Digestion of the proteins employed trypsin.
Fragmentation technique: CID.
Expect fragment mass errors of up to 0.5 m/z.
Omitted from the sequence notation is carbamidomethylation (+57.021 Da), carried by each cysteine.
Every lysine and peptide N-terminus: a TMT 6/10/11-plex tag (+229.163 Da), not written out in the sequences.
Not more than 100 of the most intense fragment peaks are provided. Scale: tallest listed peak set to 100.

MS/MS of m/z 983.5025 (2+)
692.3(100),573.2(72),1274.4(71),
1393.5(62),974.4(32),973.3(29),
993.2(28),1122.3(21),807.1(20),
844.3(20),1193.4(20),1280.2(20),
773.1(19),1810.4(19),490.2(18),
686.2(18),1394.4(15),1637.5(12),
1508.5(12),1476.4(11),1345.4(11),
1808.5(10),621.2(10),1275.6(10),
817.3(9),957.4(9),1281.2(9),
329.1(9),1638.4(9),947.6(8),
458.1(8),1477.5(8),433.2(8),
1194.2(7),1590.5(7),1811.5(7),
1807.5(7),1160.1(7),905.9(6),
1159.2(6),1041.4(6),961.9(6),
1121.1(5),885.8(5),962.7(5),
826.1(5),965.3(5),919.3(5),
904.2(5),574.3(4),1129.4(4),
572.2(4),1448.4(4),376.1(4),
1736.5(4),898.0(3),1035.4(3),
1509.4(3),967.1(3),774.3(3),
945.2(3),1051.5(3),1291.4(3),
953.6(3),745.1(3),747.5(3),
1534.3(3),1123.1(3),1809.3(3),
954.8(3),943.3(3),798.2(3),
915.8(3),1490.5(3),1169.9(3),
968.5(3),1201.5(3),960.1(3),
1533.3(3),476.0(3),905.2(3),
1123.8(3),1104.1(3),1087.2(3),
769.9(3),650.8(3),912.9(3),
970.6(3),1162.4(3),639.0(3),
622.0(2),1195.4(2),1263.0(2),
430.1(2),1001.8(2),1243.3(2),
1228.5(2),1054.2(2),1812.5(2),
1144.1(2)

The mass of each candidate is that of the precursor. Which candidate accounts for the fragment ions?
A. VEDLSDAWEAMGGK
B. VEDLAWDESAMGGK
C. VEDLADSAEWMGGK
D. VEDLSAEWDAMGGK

(D)

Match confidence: near certain, 99%
Assigned peaks: 376.1 y1, 433.2 y2, 490.2 y3, 621.2 y4, 692.3 y5, 807.1 y6, 993.2 y7, 1122.3 y8, 1193.4 y9, 1393.5 y11, 1508.5 y12, 1637.5 y13, 329.1 b1, 458.1 b2, 573.2 b3, 686.2 b4, 773.1 b5, 844.3 b6, 973.3 b7, 1159.2 b8, 1274.4 b9, 1345.4 b10, 1476.4 b11, 1590.5 b13, 1490.5 y12-18, 430.1 a2, 1448.4 a11, 974.4 prec-18^2+, 574.3 b3 isotope, 774.3 b5 isotope, 1123.1 y8 isotope, 1194.2 y9 isotope, 1394.4 y11 isotope, 1477.5 b11 isotope, 1509.4 y12 isotope, 1638.4 y13 isotope